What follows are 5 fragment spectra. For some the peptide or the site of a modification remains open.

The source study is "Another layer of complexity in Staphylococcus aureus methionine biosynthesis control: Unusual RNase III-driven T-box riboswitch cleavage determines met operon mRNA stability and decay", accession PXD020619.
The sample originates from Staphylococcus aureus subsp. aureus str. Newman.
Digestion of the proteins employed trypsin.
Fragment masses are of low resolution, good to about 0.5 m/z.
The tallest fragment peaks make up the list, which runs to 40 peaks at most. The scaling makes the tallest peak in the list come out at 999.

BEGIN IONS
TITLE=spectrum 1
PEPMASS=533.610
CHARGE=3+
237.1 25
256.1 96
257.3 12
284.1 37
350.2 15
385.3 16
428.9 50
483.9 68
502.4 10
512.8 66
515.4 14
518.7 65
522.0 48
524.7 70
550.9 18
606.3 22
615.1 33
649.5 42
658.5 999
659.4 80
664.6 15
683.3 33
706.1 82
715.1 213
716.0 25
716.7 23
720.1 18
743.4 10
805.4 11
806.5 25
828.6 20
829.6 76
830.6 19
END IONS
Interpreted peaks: y6++ at 428.9, y9++ at 615.1, y10++ at 658.5, y11++ at 715.1, b2 at 284.1, y11-H2O++ at 706.1, a2 at 256.1
Candidate sequences: {"(+57.02)-ILSQEDYFDKKR": "40%"}

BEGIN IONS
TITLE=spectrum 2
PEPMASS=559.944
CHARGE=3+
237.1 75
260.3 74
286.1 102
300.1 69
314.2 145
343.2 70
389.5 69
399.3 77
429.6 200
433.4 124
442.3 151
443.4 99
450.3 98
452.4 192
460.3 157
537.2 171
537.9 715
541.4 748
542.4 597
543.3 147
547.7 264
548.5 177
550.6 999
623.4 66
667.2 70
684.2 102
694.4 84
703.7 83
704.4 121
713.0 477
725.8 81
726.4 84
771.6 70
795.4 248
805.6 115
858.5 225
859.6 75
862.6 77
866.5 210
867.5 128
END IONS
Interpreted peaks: y3 at 450.3, y5 at 694.4, y6 at 795.4, y7 at 866.5, y12++ at 713.0, b6 at 684.2, b8++ at 442.3, b10++ at 550.6, b2-NH3 at 237.1, b6-NH3 at 667.2, b10-H2O++ at 541.4, y2-NH3 or b5++ at 286.1, y7 iso1 at 867.5
Candidate sequences: {"(+26.02)-VKSDNNKATDEFQR": "85%"}

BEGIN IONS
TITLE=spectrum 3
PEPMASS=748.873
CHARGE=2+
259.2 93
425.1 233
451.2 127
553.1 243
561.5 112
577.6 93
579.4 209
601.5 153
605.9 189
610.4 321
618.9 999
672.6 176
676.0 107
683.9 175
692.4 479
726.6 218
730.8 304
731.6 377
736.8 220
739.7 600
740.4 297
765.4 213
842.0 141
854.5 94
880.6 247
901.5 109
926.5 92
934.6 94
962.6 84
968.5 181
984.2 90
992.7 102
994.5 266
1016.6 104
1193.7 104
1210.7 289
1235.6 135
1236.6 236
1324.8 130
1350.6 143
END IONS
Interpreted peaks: no assignments
Candidate sequences: no peptide assigned

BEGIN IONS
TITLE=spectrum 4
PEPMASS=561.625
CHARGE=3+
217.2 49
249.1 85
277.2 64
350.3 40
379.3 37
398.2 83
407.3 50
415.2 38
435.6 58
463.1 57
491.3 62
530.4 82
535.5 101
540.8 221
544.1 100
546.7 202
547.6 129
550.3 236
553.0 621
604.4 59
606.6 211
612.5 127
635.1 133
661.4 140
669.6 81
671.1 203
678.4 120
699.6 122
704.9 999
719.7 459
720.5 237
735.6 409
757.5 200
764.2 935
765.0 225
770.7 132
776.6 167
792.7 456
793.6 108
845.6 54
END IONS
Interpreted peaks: y7 at 757.5, y7++ at 379.3, y8++ at 435.6, y11++ at 635.1, y12++ at 699.6, y13++ at 764.2, y14++ at 792.7, b4 at 415.2, b7++ at 407.3, y2-NH3 at 217.2, b7-H2O++ or b4-NH3 at 398.2
Candidate sequences: {"VGEEVE(+57.02)IIGLHDTSK": "25%", "(+57.02)-VGEEVEIIGLHDTSK": "15%", "VGE(+57.02)EVEIIGLHDTSK": "10%", "VGEEVEIIGLH(+57.02)DTSK": "10%"}
Localization is not certain.

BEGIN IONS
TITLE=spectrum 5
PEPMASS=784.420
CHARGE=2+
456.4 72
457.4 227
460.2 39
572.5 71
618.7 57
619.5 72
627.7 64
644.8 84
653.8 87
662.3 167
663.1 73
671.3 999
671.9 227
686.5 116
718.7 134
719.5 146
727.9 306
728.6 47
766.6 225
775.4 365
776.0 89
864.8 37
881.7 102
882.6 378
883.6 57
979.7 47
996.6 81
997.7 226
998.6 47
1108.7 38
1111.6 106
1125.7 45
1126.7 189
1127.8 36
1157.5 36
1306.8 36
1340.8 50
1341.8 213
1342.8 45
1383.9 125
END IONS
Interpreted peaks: y3 at 457.4, y4 at 572.5, y5 at 719.5, y6 at 882.6, y7 at 997.7, y8 at 1126.7, y10 at 1341.8, y10++ at 671.3, y11++ at 727.9, b6 at 686.5, b8 at 996.6, b9 at 1111.6, b11 at 1383.9, y6-H2O at 864.8, y8-H2O at 1108.7, parent-H2O++ at 775.4, y6 iso1 at 883.6, y7 iso1 at 998.6, y8 iso1 at 1127.8, y10 iso1 at 1342.8
Candidate sequences: {"ILSQEDYFDK(+8.01)K(+8.01)R(+10.01)": "99%"}